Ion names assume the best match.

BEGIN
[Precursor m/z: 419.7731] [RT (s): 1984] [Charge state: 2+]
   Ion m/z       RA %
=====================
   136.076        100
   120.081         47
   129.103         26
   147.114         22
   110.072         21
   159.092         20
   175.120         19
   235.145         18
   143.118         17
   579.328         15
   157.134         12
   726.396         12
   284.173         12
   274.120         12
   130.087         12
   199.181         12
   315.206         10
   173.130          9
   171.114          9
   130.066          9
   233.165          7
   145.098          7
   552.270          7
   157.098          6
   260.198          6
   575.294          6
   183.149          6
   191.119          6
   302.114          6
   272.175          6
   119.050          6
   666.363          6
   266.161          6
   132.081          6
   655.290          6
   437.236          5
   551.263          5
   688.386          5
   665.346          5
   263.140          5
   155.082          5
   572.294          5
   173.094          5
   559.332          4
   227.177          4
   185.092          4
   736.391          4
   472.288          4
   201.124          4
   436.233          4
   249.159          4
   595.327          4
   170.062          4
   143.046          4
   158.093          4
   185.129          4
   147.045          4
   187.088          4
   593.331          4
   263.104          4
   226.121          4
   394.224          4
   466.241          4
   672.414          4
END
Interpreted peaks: none made
Candidate: none found

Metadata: Digestion was done with trypsin. Fragmented using HCD.